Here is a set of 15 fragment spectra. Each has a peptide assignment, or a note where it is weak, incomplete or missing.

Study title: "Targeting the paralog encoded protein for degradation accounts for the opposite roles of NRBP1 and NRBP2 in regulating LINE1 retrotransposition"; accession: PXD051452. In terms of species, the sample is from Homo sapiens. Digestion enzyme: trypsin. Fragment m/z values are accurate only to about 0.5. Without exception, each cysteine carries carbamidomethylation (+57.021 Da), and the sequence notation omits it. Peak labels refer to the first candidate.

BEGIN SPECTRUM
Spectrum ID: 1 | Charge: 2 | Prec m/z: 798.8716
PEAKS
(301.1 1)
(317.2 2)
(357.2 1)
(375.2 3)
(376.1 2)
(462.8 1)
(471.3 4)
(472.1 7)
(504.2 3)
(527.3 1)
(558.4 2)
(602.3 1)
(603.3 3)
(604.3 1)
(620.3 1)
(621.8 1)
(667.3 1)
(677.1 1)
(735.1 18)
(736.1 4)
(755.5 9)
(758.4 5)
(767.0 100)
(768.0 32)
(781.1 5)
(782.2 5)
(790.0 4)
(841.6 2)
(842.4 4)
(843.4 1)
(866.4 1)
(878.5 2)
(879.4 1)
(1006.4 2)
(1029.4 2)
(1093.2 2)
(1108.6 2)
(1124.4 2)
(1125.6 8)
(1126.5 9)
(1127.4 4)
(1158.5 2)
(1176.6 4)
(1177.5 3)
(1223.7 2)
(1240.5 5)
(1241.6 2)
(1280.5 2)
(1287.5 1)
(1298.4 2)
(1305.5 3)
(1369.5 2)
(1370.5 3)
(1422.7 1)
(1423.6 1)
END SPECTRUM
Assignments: 375.2: y3 | 504.2: y4 | 603.3: y5 | 604.3: y5 isotope | 790.0: precursor-H2O 2+ | 1240.5: y10 | 1241.6: y10 isotope | 1369.5: y11
Assignment: VKESM[Oxidation]QM[Oxidation]QVEAER (high, 90%)
Precursor mass error: +0.2 ppm

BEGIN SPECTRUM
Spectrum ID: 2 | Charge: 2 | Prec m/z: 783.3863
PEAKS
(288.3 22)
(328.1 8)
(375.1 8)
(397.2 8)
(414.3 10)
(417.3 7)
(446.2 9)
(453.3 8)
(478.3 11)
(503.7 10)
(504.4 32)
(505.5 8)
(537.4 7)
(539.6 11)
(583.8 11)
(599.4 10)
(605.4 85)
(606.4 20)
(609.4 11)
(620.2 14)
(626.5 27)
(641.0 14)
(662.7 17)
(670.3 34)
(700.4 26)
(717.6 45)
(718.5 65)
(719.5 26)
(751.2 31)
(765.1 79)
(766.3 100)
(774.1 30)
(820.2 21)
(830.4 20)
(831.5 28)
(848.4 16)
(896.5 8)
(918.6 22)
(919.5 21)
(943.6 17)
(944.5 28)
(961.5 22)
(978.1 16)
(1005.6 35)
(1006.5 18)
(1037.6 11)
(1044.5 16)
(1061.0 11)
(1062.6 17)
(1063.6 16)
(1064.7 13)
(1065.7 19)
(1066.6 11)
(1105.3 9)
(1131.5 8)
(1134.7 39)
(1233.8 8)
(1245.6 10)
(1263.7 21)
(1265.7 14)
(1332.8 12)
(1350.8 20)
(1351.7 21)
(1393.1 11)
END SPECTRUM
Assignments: 288.3: y2 | 414.3: b4-H2O | 417.3: y3 | 504.4: y4 | 505.5: y4 isotope | 605.4: y5 | 606.4: y5 isotope | 700.4: y6-H2O | 717.6: y13-H2O 2+ | 718.5: y6 | 719.5: y6 isotope | 830.4: b8-H2O | 831.5: y7 | 848.4: b8 | 918.6: y8 | 943.6: b9-H2O | 944.5: b9-NH3 | 961.5: b9 | 1005.6: y9 | 1006.5: y9 isotope | 1044.5: b10-H2O | 1062.6: b10 | 1131.5: b11-H2O | 1134.7: y10 | 1263.7: y11 | 1350.8: y12 | 1351.7: y12 isotope
Assignment: NTSEESSLLTSELR (very high, 99%)
Precursor mass error: +0.0 ppm

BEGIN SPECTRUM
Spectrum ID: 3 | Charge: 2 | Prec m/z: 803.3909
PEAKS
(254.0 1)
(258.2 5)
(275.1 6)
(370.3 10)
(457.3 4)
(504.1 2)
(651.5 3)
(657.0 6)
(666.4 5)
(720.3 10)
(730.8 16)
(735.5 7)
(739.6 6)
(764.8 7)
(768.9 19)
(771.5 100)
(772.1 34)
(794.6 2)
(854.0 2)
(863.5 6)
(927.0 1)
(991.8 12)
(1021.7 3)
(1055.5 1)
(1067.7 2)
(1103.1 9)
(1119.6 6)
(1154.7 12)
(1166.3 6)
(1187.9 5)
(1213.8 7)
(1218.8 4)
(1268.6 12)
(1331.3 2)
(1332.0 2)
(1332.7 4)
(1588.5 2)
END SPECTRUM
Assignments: 258.2: b2-NH3 | 275.1: b2 | 370.3: b3-H2O | 666.4: y11 2+ | 735.5: b6-NH3 | 794.6: precursor-H2O 2+ | 991.8: y8 | 1067.7: b9-H2O | 1119.6: y9 | 1218.8: y10 | 1332.0: y11
Assignment: HHLVQHM[Oxidation]VSAM[Oxidation]QR (high, 90%)
Precursor mass error: +0.5 ppm

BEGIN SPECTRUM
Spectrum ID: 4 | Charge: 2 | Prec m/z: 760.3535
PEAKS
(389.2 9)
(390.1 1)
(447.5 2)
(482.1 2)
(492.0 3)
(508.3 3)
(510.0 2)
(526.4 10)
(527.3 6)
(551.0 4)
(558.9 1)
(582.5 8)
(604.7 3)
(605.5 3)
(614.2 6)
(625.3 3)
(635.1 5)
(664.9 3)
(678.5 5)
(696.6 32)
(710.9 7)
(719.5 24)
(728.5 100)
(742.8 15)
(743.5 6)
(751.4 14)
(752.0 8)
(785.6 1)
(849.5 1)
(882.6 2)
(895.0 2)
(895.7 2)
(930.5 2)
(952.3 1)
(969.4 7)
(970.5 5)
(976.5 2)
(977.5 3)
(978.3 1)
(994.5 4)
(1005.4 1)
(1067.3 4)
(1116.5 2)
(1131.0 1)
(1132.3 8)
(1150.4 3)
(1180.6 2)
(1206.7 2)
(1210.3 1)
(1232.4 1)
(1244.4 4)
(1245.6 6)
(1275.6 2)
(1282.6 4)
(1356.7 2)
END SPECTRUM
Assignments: 389.2: y3 | 390.1: y3 isotope | 508.3: y4-H2O | 526.4: y4 | 551.0: b4 | 625.3: y5 | 751.4: precursor-H2O 2+ | 882.6: y7 | 969.4: y8 | 970.5: y8 isotope | 977.5: b8-NH3 | 978.3: b8-NH3 isotope | 994.5: b8 | 1116.5: y9 | 1244.4: y10
Assignment: M[Oxidation]QQM[Oxidation]SEQVHTLR (very high, 99%)
Precursor mass error: +0.4 ppm

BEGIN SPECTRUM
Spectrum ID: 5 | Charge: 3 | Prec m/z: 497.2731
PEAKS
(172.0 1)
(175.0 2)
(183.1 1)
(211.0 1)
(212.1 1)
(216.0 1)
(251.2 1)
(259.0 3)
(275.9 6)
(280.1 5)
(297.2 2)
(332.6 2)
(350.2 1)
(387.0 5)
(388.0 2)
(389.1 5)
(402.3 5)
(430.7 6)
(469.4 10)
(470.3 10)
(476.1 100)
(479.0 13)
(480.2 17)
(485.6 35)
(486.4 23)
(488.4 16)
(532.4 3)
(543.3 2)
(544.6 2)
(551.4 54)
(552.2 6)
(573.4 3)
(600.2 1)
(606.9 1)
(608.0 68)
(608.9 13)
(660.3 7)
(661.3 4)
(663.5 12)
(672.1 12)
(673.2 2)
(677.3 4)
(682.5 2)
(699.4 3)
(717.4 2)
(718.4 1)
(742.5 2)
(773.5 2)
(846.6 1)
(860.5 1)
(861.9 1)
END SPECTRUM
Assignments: 259.0: b2-NH3 | 275.9: b2 | 389.1: b3 | 430.7: y7 2+ | 480.2: b8 2+ | 532.4: y4 | 544.6: b9 2+ | 551.4: y9 2+ | 608.0: y10 2+ | 660.3: y5 | 663.5: b11-H2O 2+ or y11-NH3 2+ | 672.1: y11 2+
Assignment: M[Oxidation]QLLQSLQEQKK (very high, 99%)
Precursor mass error: +0.3 ppm

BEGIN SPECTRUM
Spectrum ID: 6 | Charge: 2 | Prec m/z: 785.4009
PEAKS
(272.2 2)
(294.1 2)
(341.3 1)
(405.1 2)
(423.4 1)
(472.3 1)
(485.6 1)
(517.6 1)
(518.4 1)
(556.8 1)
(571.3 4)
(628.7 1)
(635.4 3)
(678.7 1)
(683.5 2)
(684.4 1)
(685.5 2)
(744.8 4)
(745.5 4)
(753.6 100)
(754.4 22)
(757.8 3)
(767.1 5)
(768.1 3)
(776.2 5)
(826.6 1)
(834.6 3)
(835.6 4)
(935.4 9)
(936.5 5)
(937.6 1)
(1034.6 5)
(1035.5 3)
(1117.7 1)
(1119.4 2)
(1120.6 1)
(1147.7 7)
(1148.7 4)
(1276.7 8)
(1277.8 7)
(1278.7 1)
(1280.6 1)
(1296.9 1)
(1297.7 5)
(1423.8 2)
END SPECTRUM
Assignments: 635.4: y5 | 935.4: b9 | 936.5: b9 isotope | 1034.6: b10 | 1035.5: b10 isotope | 1147.7: b11 | 1148.7: b11 isotope | 1276.7: b12 | 1277.8: b12 isotope
Assignment: RLGFATSSDVIEM[Oxidation]K (high, 90%)
Precursor mass error: +0.3 ppm

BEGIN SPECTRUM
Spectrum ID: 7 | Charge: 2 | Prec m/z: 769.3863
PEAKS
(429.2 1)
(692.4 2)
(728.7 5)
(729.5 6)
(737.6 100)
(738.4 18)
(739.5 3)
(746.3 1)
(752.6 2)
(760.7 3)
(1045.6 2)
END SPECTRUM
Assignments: 429.2: b4
Assignment: GNTRPM[Oxidation]HPIQQSR (low, 60%)

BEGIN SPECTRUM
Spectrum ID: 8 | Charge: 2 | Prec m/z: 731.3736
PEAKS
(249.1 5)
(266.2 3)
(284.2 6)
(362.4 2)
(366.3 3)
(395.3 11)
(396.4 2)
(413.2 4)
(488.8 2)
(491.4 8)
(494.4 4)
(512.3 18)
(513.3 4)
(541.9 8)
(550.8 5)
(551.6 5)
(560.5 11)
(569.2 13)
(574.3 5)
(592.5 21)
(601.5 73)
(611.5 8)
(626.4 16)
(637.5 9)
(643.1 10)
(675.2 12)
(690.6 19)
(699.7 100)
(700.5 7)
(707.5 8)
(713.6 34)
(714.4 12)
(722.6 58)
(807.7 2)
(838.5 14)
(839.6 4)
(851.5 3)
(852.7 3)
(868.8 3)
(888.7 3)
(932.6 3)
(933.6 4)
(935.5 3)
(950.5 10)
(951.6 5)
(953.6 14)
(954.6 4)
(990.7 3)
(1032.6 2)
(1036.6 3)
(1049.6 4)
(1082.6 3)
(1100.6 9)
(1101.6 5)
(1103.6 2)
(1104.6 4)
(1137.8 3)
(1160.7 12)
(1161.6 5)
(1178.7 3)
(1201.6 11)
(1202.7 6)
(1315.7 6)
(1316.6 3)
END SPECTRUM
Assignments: 266.2: y2-H2O | 284.2: y2 | 395.3: y3-H2O | 396.4: y3-H2O isotope | 413.2: y3 | 491.4: b4-H2O | 494.4: y4-H2O | 512.3: y4 | 513.3: y4 isotope | 541.9: y9-H2O 2+ | 550.8: y9 2+ | 592.5: y10-H2O 2+ | 601.5: y10 2+ | 611.5: y5 | 675.2: y11 2+ | 707.5: y6-H2O | 722.6: precursor-H2O 2+ | 838.5: y7 | 839.6: y7 isotope | 851.5: b7 | 932.6: b8-H2O | 933.6: b8-NH3 | 935.5: y8-H2O | 950.5: b8 | 951.6: b8 isotope | 953.6: y8 | 954.6: y8 isotope | 1032.6: b9-NH3 | 1049.6: b9 | 1082.6: y9-H2O | 1100.6: y9 | 1101.6: y9 isotope | 1160.7: b10-H2O | 1178.7: b10 | 1201.6: y10 | 1202.7: y10 isotope | 1315.7: b11 | 1316.6: b11 isotope
Assignment: LFTM[Oxidation]DLNVVEHK (very high, 99%)
Precursor mass error: -0.5 ppm

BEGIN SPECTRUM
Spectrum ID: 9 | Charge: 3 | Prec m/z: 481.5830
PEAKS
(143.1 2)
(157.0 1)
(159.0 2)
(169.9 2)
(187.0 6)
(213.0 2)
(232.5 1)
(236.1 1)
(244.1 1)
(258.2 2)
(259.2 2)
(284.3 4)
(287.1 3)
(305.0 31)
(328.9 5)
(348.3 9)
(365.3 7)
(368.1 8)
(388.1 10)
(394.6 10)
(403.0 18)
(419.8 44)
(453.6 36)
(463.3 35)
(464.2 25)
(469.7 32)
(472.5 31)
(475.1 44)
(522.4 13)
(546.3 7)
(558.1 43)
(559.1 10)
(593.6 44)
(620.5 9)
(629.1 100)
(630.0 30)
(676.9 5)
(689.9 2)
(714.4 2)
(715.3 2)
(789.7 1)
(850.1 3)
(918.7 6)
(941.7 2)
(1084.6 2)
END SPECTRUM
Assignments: 187.0: b2 | 258.2: b3 | 328.9: b4 | 365.3: y6 2+ | 419.8: y12 3+ | 522.4: y9 2+ | 558.1: y10 2+ | 593.6: y11 2+ | 629.1: y12 2+ | 714.4: b8
Assignment: GEAAAQADKPNSKR (high, 90%)
Precursor mass error: -0.1 ppm

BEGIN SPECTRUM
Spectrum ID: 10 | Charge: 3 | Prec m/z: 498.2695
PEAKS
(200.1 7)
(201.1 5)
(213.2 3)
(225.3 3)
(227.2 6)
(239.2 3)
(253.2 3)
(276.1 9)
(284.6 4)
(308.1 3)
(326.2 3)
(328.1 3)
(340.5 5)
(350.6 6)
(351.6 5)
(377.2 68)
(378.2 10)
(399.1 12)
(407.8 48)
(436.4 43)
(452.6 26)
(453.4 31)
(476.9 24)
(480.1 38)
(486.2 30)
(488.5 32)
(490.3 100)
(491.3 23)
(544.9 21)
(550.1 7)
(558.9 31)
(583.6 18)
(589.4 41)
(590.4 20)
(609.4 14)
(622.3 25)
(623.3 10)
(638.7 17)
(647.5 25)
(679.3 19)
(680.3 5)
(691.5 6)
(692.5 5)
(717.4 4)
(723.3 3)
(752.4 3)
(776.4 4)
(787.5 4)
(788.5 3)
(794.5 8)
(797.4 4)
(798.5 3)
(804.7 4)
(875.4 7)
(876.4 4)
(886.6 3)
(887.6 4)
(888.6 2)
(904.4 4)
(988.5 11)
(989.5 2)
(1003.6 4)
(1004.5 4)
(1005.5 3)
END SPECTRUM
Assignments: 200.1: b2 | 276.1: y2 | 328.1: b3 | 377.2: y3 | 378.2: y3 isotope | 407.8: y7 2+ | 436.4: y8 2+ | 452.6: b8 2+ | 490.3: y4 | 491.3: y4 isotope | 558.9: b10 2+ | 583.6: y10 2+ | 589.4: y5 | 590.4: y5 isotope | 609.4: b11 2+ | 622.3: b5 | 623.3: b5 isotope | 647.5: y11 2+ | 679.3: b6 | 680.3: b6 isotope | 717.4: y6 | 776.4: b7 | 797.4: y7-NH3 | 904.4: b8 | 1003.6: b9
Assignment: AKQM[Oxidation]FGPQVLTTR (very high, 99%)
Precursor mass error: -0.1 ppm

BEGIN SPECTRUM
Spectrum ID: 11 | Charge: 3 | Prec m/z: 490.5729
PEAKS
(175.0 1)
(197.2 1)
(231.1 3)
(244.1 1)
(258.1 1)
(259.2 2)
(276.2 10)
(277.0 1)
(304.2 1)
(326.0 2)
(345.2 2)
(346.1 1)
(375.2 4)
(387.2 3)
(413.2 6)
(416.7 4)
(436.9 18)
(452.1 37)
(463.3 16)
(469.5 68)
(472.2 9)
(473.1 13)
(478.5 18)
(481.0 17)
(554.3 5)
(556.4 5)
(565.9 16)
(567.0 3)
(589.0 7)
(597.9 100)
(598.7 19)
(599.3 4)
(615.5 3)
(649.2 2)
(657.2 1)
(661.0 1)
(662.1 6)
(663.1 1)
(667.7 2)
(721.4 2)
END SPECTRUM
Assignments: 276.2: b2 | 345.2: b3-H2O | 481.0: y8-H2O 2+ or y8-NH3 2+ | 554.3: y9 2+ | 597.9: y10 2+ | 662.1: y11 2+
Assignment: FKSEEQAM[Oxidation]KAER (very high, 99%)
Precursor mass error: -0.8 ppm

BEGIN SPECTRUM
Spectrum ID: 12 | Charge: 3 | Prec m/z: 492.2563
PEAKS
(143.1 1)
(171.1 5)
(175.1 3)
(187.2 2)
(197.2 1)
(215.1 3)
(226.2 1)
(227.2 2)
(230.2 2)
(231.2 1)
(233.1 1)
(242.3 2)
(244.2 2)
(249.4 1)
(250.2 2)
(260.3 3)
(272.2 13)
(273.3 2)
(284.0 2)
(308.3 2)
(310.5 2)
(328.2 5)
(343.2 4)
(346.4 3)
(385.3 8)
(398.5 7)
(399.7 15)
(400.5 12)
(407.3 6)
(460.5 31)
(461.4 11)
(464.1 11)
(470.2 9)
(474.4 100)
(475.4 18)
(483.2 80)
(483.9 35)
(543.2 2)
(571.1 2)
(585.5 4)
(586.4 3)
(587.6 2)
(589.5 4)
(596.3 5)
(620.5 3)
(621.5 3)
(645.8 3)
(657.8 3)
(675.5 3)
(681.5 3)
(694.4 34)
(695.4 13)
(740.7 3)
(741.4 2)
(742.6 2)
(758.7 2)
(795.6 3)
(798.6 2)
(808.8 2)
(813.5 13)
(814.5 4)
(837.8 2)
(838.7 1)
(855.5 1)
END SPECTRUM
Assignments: 385.3: y4-NH3 | 407.3: b8 2+ | 464.1: b9 2+ | 470.2: b5 | 645.8: y12 2+ | 694.4: y13 2+ | 813.5: b8 | 814.5: b8 isotope
Assignment: SPTSPTQNLFPASK (high, 90%)
Precursor mass error: +0.5 ppm

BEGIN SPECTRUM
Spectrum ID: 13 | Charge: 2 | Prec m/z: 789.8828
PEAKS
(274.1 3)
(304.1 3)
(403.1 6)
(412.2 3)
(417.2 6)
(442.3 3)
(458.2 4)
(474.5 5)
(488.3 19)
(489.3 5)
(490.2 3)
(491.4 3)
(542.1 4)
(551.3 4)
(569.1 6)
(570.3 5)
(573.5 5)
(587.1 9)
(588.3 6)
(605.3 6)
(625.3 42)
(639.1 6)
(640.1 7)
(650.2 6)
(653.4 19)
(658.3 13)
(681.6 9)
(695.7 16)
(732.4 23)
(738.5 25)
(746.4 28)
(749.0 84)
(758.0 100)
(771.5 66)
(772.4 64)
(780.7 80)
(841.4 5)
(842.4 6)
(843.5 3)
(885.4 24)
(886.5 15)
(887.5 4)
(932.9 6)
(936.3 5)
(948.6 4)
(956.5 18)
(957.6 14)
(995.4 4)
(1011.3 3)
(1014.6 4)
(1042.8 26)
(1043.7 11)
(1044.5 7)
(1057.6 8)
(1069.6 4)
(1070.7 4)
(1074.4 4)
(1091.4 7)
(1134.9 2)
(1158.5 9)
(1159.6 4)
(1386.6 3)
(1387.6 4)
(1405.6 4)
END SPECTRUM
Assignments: 274.1: b3 | 304.1: y2 | 403.1: b4-H2O | 417.2: y3 | 488.3: y4 | 489.3: y4 isotope | 605.3: b6-H2O | 625.3: y5 | 653.4: y11 2+ | 738.5: y6 | 780.7: precursor-H2O 2+ | 841.4: b8 | 885.4: y7 | 886.5: y7 isotope | 936.3: b9-H2O | 956.5: y8 | 957.6: y8 isotope | 1057.6: y9 | 1091.4: b10 | 1158.5: y10 | 1159.6: y10 isotope | 1386.6: b13-H2O
Assignment: ESGM[Oxidation]TTAFIHALER (very high, 99%)
Precursor mass error: +0.2 ppm

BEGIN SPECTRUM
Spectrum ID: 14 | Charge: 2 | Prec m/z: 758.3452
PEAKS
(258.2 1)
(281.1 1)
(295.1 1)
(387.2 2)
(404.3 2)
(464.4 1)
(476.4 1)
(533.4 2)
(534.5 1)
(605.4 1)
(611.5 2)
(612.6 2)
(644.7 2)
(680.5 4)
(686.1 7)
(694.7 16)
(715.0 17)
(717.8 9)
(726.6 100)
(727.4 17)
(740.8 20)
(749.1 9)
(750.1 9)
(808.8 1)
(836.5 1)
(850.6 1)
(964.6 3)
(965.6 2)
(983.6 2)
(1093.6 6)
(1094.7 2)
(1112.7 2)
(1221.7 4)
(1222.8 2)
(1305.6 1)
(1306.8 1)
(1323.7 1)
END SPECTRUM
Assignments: 404.3: y3 | 533.4: y4 | 611.5: y10 2+ | 680.5: y5 | 749.1: precursor-H2O 2+ | 964.6: y8 | 983.6: b8 | 1093.6: y9 | 1094.7: y9 isotope | 1112.7: b9 | 1221.7: y10 | 1222.8: y10 isotope
Assignment: M[Oxidation]M[Oxidation]KENVAFEQEK (very high, 99%)
Precursor mass error: +0.9 ppm

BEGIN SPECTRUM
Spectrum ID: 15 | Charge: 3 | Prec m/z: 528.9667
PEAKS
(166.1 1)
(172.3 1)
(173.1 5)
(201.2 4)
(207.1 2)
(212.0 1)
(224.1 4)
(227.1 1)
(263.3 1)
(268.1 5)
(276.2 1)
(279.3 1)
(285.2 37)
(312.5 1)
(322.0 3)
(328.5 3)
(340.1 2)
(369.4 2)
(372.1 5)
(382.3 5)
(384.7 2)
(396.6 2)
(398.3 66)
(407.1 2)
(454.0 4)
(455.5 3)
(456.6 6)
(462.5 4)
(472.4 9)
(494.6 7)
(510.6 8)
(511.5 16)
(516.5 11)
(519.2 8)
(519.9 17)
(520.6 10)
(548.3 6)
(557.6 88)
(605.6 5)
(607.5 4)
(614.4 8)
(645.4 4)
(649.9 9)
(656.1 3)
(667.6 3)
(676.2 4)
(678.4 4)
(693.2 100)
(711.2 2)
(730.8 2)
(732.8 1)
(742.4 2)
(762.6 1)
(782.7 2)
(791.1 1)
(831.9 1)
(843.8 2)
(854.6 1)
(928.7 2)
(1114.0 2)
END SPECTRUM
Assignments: 173.1: a2 | 201.2: b2 | 285.2: y5 2+ or b6 2+ | 372.1: y10 3+ | 472.4: b5 | 557.6: y10 2+ | 649.9: y12 2+ | 693.2: y13 2+
Assignment: SISALPVNPHSIPPR (high, 85%)
Precursor mass error: -0.1 ppm